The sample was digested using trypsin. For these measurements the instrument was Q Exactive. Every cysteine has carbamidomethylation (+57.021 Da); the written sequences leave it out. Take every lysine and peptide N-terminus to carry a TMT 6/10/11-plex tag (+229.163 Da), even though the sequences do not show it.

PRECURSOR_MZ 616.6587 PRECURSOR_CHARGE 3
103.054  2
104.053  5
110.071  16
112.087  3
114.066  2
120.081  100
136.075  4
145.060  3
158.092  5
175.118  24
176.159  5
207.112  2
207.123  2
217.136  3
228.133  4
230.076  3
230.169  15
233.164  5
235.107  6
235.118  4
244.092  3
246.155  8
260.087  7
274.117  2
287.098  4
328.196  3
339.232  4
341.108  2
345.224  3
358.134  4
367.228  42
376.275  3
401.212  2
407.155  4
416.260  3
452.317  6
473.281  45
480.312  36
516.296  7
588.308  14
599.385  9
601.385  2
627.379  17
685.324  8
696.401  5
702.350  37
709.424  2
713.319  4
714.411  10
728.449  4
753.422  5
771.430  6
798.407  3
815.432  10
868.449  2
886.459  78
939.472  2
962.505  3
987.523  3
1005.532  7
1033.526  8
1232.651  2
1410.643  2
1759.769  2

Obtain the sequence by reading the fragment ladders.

For the precursor at m/z 616.6587 in charge state 3+, the neutral mass is 1846.954 Da.

y-ion series, C-terminus onward, starting at 19.018 (water plus a proton):
y1 175.118: +156.100 = R
y2 246.155: +71.037 = A
y3 345.224: +99.069 = V
y4 416.260: +71.036 = A
y5 473.281: +57.021 = G
y6 588.308: +115.027 = D
y7 702.350: +114.042 = N
y8 815.432: +113.082 = L/I
y9 962.505: +147.073 = F
Step from the final y ion to the whole peptide (MH+): 885.46 = a gap that this step does not resolve

The b ions, taken from the N-terminus, build up from a proton (1.007):
b1 367.228: +366.221 = H with the terminal +229.16
b2 480.312: +113.084 = L/I
b3 627.379: +147.067 = F
b4 714.411: +87.032 = S
b5 771.430: +57.019 = G
b6 886.459: +115.029 = D
b7 1033.526: +147.067 = F

The peptide matched here is HIFSGDFLNDGAVAR; its mass is calculated as 1846.953 Da. The ladders do not distinguish L from I.

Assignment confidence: 99%
Peak labels: 175.118: y(1) | 246.155: y(2) | 345.224: y(3) | 416.260: y(4) | 473.281: y(5) | 588.308: y(6) | 702.350: y(7) | 815.432: y(8) | 962.505: y(9) | 367.228: b(1) | 480.312: b(2) | 627.379: b(3) | 714.411: b(4) | 771.430: b(5) | 886.459: b(6) | 1033.526: b(7) | 158.092: y(1)-NH3 | 328.196: y(3)-NH3 | 685.324: y(7)-NH3 | 798.407: y(8)-NH3 | 696.401: b(4)-H2O | 753.422: b(5)-H2O | 868.449: b(6)-H2O | 339.232: a(1) | 452.317: a(2) | 599.385: a(3) | 1005.532: a(7) | 145.060: int(SG) | 207.112: int(FS-CO) | 228.133: int(LN) | 230.076: int(ND) | 235.107: int(FS) | 244.092: int(DGA) | 260.087: int(SGD) | 287.098: int(NDG) | 358.134: int(NDGA) | 407.155: int(FSGD) | 110.071: imm H | 112.087: imm R-NH3 | 120.081: imm F | 230.169: tag ion